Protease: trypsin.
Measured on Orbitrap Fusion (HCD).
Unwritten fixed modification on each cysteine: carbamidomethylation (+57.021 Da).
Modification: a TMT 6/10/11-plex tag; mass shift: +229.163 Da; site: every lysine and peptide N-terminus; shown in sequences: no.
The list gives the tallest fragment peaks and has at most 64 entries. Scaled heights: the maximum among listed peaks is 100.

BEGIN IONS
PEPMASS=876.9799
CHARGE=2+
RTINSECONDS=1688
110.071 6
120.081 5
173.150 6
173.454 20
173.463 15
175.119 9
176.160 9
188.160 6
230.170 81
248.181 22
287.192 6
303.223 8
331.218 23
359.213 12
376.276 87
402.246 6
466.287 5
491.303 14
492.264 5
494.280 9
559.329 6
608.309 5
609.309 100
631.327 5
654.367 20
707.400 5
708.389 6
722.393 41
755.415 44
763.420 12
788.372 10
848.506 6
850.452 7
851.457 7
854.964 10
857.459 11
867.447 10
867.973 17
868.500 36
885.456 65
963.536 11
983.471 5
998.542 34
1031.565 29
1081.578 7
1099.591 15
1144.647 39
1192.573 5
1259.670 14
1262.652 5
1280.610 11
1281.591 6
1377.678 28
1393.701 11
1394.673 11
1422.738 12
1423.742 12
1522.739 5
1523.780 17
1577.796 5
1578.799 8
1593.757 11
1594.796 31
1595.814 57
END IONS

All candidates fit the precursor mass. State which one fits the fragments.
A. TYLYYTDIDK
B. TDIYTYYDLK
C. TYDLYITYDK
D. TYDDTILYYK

C, sequence TYDLYITYDK. Totals of matched b and y ions: 9 for A, 8 for B, 18 for C and 8 for D.

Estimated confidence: 99%
Ion assignments: 230.170: intact tag, 303.223: a1, 331.218: b1, 376.276: y1, 466.287: a2, 491.303: y2, 494.280: b2, 609.309: b3, 654.367: y3, 722.393: b4, 755.415: y4, 857.459: a5, 867.447: b5-H2O, 867.973: p-H2O²⁺, 868.500: y5, 885.456: b5, 998.542: b6, 1031.565: y6, 1081.578: b7-H2O, 1099.591: b7, 1144.647: y7, 1259.670: y8, 1262.652: b8, 1377.678: b9, 1422.738: y9, 1423.742: y9+i